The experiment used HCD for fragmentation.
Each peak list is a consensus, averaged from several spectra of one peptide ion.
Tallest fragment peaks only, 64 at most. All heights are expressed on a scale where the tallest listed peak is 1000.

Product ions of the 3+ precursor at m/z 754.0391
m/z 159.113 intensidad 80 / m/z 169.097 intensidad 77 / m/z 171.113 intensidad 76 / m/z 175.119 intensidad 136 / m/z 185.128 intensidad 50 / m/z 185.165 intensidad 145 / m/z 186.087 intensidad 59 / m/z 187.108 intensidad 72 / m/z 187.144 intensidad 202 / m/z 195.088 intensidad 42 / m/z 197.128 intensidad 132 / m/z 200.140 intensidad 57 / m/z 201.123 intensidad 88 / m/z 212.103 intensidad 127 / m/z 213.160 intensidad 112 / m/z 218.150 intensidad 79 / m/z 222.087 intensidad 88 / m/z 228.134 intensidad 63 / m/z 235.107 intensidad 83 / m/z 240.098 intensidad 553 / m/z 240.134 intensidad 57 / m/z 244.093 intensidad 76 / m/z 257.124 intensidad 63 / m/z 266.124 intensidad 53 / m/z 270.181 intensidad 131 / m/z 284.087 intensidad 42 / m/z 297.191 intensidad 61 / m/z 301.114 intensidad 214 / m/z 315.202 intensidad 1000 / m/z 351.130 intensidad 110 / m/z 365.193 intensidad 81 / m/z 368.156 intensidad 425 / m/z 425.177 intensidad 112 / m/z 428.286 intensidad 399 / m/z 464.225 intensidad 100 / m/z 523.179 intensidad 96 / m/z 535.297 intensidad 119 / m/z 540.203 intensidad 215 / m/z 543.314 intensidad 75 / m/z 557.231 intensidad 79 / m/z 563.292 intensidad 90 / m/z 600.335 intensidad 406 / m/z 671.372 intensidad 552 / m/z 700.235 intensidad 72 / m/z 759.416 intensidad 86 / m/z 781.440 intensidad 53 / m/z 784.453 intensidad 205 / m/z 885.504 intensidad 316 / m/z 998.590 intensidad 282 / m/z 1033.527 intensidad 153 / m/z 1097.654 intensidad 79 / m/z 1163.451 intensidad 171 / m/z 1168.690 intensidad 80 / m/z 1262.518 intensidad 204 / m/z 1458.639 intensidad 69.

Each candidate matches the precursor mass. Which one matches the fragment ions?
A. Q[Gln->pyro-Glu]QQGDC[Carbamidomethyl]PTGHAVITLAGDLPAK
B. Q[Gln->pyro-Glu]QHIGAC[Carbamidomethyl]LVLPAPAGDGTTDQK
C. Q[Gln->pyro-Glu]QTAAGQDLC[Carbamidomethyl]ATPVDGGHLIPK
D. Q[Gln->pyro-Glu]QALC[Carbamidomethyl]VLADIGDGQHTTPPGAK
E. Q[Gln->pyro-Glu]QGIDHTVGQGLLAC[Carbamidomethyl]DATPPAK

Final answer: A, Q[Gln->pyro-Glu]QQGDC[Carbamidomethyl]PTGHAVITLAGDLPAK.

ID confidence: 99%
Explained peaks: y(3) 315.202; b(2) 240.098; y(7) 671.372; b(3) 368.156; y(6) 600.335; y(4) 428.286; y(9) 885.504; y(10) 998.590; b(5) 540.203; int QGD 301.114; y(8) 784.453; b(12) 1262.518; b(11) 1163.451; int VI-CO 185.165; a(2) 212.103; b(4) 425.177; int VI 213.160; b(3)-NH3 351.130; int PTGHA 464.225; b(5)-NH3 523.179; int PTGHAV 563.292; y(2)-NH3 201.123; b(2)-H2O 222.087; int GHAV 365.193; y(12) 1168.690; y(11) 1097.654; y(2) 218.150; int PA 169.097; int AGD 244.093; int AV 171.113; y(5) 543.314; b(6) 700.235; b(14)-H2O 1458.639; int QQ 257.124; y(3)-H2O 297.191; int QG 186.087; y(2)-H2O 200.140; int GHA 266.124; int LA 185.128; int GH 195.088